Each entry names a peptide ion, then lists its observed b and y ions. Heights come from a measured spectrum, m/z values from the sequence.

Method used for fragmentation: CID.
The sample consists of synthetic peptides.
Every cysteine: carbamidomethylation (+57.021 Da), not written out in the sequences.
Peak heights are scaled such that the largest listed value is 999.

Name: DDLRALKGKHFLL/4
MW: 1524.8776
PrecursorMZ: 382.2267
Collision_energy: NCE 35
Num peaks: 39
132.10 82 y1
219.81 1 y5+++
231.06 79 b2
245.19 19 y2
250.63 15 b4++
265.16 2 y4++
271.49 5 b7+++
281.51 3 y7+++
286.15 6 b5++
290.50 2 b8+++
319.21 10 y8+++
329.21 72 y5++
342.69 59 b6++
342.89 59 y9+++
357.72 30 y6++
392.25 9 y3
406.73 2 b7++
421.77 50 y7++
427.91 100 b11+++
435.25 11 b8++
465.60 999 b12+++
470.96 432 y12+++
478.31 23 y8++
499.29 14 b9++
500.25 15 b4
513.83 33 y9++
529.31 11 y4
567.82 19 b10++
571.28 8 b5
591.88 10 y10++
641.36 16 b11++
648.42 4 y11++
657.41 1 y5
684.37 10 b6
714.43 9 y6
812.46 1 b7
842.52 1 y7
869.48 1 b8
997.58 1 b9

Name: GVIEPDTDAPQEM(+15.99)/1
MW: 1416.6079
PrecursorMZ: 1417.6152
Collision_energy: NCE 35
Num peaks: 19
399.22 3 b4
423.15 3 y3
496.28 13 b5
520.21 757 y4
591.24 281 y5
611.30 32 b6
706.27 21 y6
712.35 15 b7
807.32 89 y7
827.38 35 b8
898.42 419 b9
922.35 7 y8
995.47 16 b10
1019.40 999 y9
1123.53 129 b11
1148.44 207 y10
1252.57 547 b12
1261.53 132 y11
1360.59 1 y12

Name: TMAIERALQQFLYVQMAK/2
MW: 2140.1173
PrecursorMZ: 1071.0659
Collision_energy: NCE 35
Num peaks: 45
304.13 3 b3
349.19 130 y3
417.22 11 b4
477.25 260 y4
507.77 58 b9++
546.26 42 b5
564.30 10 y9++
571.80 230 b10++
576.32 347 y5
628.33 46 y10++
645.34 503 b11++
684.87 40 y11++
701.88 225 b12++
702.36 353 b6
720.39 30 y12++
739.38 552 y6
773.40 152 b7
783.41 487 b13++
798.44 290 y13++
832.95 188 b14++
852.46 287 y7
862.96 24 y14++
886.48 374 b8
896.97 98 b15++
919.50 113 y15++
955.02 220 y16++
998.01 139 b17++
999.53 302 y8
1014.54 591 b9
1127.59 177 y9
1142.60 461 b10
1255.65 186 y10
1289.67 472 b11
1368.73 72 y11
1402.75 999 b12
1439.77 100 y12
1565.81 635 b13
1595.87 40 y13
1664.88 775 b14
1724.92 33 y14
1792.94 268 b15
1838.00 8 y15
1909.04 6 y16
1923.98 134 b16
1995.02 87 b17

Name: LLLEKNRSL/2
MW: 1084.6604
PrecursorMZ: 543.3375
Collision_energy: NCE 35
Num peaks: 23
219.13 9 y2
227.18 240 b2
245.14 4 y4++
299.20 2 b5++
309.19 64 y5++
340.26 61 b3
356.22 56 b6++
373.71 89 y6++
375.24 47 y3
430.25 999 y7++
434.27 138 b7++
469.30 138 b4
477.79 160 b8++
486.80 675 y8++
489.28 342 y4
597.40 16 b5
617.37 449 y5
711.44 19 b6
746.42 443 y6
859.50 428 y7
867.54 7 b7
954.57 5 b8
972.58 13 y8

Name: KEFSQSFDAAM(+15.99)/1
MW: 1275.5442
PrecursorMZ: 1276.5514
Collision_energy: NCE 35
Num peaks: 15
405.21 8 b3
423.15 5 y4
492.25 24 b4
570.22 10 y5
620.30 68 b5
657.25 14 y6
707.34 69 b6
785.31 16 y7
854.40 205 b7
872.35 39 y8
969.43 731 b8
1019.41 39 y9
1040.47 420 b9
1111.51 999 b10
1148.46 32 y10

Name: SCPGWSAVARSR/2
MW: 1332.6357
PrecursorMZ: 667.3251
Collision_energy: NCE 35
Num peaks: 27
248.07 54 b2
262.15 37 y2
330.20 5 y6++
345.12 6 b3
373.72 17 y7++
402.14 34 b4
418.25 17 y3
466.76 34 y8++
489.29 47 y4
495.27 22 y9++
536.75 20 b10++
543.79 999 y10++
580.27 25 b11++
588.22 71 b5
588.36 71 y5
623.81 104 y11++
675.26 7 b6
746.29 137 b7
746.43 137 y7
845.36 12 b8
916.40 34 b9
932.51 27 y8
989.53 29 y9
1072.50 62 b10
1086.58 114 y10
1159.53 78 b11
1246.61 1 y11

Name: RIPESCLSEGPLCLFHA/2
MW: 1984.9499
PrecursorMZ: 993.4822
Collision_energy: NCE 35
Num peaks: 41
367.25 13 b3
374.18 190 y3
472.24 14 b8++
487.27 113 y4
496.29 198 b4
522.25 36 y9++
565.27 37 b10++
565.77 37 y10++
583.32 60 b5
613.80 46 b11++
622.31 30 y11++
647.30 237 y5
670.34 147 b12++
702.33 18 y12++
743.35 132 b6
745.84 25 y13++
750.35 231 b13++
760.38 36 y6
810.36 47 y14++
856.43 323 b7
857.43 353 y7
858.89 211 y15++
880.43 350 b15++
914.46 819 y8
915.43 430 y16++
943.47 296 b8
1043.50 140 y9
1072.51 999 b9
1129.53 346 b10
1130.53 406 y10
1226.58 60 b11
1243.61 77 y11
1339.67 436 b12
1403.64 60 y12
1490.68 218 y13
1499.70 218 b13
1612.78 484 b14
1619.72 6 y14
1716.77 182 y15
1759.85 882 b15
1829.86 15 y16

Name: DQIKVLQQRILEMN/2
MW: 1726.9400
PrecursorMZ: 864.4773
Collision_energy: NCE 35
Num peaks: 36
244.09 44 b2
264.10 10 y2
357.18 133 b3
393.14 13 y3
413.25 16 b7++
452.24 36 y7++
477.27 8 b8++
485.27 60 b4
506.23 31 y4
516.27 5 y8++
555.32 94 b9++
584.34 239 b5
611.87 117 b10++
619.31 40 y5
622.34 28 y10++
668.41 280 b11++
686.39 216 y11++
697.42 142 b6
732.93 746 b12++
742.93 199 y12++
775.41 186 y6
798.45 999 b13++
806.96 233 y13++
825.48 135 b7
903.47 173 y7
953.54 56 b8
1031.53 238 y8
1109.64 155 b9
1144.61 500 y9
1222.73 111 b10
1243.68 314 y10
1335.81 74 b11
1371.78 89 y11
1464.85 8 b12
1484.86 22 y12
1612.92 2 y13

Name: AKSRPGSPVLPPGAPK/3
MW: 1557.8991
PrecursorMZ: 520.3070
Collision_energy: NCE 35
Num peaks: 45
147.11 1 y1
158.10 2 y3++
200.14 29 b2
222.14 2 b4++
235.14 10 y5++
244.17 35 y2
270.67 7 b5++
283.67 196 y6++
287.17 3 b3
299.18 3 b6++
315.20 8 y3
340.21 57 y7++
342.69 17 b7++
372.22 14 y4
391.22 42 b8++
438.27 123 y9++
440.75 335 b9++
443.27 38 b4
469.28 114 y5
497.30 999 b10++
540.33 6 b5
545.82 29 b11++
558.82 25 y12++
566.33 809 y6
594.35 9 b12++
597.35 21 b6
622.86 16 b13++
636.87 27 y13++
658.38 126 b14++
679.41 262 y7
680.39 954 y14++
684.38 55 b7
706.90 14 b15++
744.44 15 y15++
778.48 34 y8
781.43 3 b8
875.53 14 y9
880.50 97 b9
962.57 1 y10
993.58 87 b10
1019.59 1 y11
1090.64 1 b11
1116.64 4 y12
1187.69 1 b12
1244.71 1 b13

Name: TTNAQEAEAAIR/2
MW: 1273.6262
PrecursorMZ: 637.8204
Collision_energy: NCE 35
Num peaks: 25
203.10 86 b2
288.20 277 y2
317.15 74 b3
359.24 364 y3
380.20 1 y7++
388.18 334 b4
430.28 509 y4
444.23 83 y8++
479.75 11 y9++
516.24 193 b5
536.77 650 y10++
559.32 451 y5
587.30 91 y11++
630.36 961 y6
645.28 35 b6
716.32 100 b7
759.40 956 y7
845.36 145 b8
887.46 999 y8
916.40 134 b9
958.50 403 y9
987.44 194 b10
1072.54 481 y10
1100.52 215 b11
1173.59 2 y11

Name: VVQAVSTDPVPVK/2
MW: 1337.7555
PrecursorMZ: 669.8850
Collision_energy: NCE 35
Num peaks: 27
199.14 15 b2
246.18 11 y2
327.20 143 b3
343.23 737 y3
398.24 259 b4
421.73 1 y8++
442.30 11 y4
471.27 3 y9++
497.31 474 b5
506.79 2 y10++
539.36 286 y5
570.82 457 y11++
584.34 148 b6
620.35 27 y12++
654.38 254 y6
685.39 35 b7
755.43 322 y7
800.41 238 b8
842.46 999 y8
897.47 12 b9
941.53 289 y9
996.54 728 b10
1012.57 240 y10
1093.59 9 b11
1140.63 67 y11
1192.66 145 b12
1239.69 1 y12